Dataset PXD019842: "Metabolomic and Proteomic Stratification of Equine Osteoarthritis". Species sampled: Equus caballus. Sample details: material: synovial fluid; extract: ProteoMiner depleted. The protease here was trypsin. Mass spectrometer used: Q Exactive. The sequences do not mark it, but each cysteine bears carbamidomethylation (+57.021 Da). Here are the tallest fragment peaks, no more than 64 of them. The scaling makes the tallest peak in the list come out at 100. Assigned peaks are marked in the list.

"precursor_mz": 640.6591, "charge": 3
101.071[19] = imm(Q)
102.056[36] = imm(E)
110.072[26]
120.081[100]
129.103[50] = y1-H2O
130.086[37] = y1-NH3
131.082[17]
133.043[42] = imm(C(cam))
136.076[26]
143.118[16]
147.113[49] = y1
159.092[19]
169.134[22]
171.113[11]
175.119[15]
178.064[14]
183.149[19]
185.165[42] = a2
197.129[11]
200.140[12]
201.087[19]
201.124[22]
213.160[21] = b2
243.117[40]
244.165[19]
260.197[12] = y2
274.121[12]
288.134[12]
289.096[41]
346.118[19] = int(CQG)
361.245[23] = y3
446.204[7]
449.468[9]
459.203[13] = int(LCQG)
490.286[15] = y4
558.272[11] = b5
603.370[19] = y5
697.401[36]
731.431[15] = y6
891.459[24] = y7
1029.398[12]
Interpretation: VLCQGLAESACQLETLK
Reliability: 99%
Modifications: only the fixed ones
Elemental formula: C80H138N22O28S2
Calculated mass: 1918.9492 Da
Precursor mass error: +3.2 ppm
Intensity explained: 45%
Bonds covered: 9 of 16
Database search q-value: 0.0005
Organism: Equus caballus
Observed mass: 1918.955 Da